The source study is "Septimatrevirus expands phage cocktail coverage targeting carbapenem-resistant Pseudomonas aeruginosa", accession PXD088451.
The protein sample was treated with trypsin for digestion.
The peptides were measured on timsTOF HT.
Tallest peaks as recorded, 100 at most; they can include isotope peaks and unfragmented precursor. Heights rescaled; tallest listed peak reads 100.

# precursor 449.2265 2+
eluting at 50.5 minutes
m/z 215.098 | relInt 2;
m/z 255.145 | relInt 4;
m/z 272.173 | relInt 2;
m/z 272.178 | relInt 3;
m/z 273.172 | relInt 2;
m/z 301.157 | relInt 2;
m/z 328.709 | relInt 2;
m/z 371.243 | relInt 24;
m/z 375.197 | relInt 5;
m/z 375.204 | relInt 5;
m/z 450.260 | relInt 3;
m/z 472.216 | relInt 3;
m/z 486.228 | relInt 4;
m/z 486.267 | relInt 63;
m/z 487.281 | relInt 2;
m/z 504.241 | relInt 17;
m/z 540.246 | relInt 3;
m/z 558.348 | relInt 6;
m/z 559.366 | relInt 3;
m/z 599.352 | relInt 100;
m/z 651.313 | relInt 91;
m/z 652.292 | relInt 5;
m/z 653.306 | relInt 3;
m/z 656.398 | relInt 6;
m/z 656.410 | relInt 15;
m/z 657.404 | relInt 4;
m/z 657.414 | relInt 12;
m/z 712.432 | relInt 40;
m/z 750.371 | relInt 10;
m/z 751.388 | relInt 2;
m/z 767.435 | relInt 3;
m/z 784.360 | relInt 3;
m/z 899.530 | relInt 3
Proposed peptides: {"FVFEAER": "98%"}
Modified residues: none
Calculated mass: 896.4392 Da
Order not shown by the fragments: A5-R7
Labelled peaks: y(5) 651.313 | y(4) 504.241 | y(6) 750.371 | y(3) 375.197 | y(4)-H2O 486.228